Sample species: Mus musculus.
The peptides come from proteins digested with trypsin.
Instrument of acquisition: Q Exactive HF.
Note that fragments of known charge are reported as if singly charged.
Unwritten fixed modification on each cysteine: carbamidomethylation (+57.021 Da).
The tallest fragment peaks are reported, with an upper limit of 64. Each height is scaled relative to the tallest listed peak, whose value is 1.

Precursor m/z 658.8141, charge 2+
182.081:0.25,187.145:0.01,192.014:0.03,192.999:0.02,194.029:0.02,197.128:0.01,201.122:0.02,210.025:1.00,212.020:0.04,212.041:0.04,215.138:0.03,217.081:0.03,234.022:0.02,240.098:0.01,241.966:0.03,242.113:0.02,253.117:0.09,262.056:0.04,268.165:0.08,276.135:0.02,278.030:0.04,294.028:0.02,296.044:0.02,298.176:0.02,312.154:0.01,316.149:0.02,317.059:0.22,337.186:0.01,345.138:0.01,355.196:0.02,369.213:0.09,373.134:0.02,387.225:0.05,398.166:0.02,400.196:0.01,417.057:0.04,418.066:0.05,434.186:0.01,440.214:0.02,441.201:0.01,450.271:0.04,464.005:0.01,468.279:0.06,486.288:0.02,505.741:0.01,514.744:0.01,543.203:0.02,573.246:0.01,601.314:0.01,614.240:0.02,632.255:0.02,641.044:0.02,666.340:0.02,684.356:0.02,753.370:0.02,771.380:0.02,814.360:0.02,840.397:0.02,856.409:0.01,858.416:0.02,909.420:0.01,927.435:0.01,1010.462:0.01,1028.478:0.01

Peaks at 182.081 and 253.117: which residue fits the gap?
The peaks are 71.036 apart, matching alanine (A) with residue mass 71.037.

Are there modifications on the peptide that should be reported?
No.

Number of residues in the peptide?
13 residues in total.

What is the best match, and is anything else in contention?
ATLTVDTSSSTAY
Assignment confidence: very strong

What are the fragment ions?
y1 at 182.08; y2 at 253.12; y4 at 441.20; b4 at 387.23; b5 at 486.29; b6 at 601.31; b3-H2O at 268.17; b4-H2O at 369.21; b5-H2O at 468.28; b7-H2O at 684.36; b8-H2O at 771.38; b9-H2O at 858.42; int(TVD) at 316.15

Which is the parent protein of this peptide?
Immunoglobulin heavy variable 1-84 (Ighv1-84, P06327), residues 87 to 99; number of other genes with the same peptide: 29.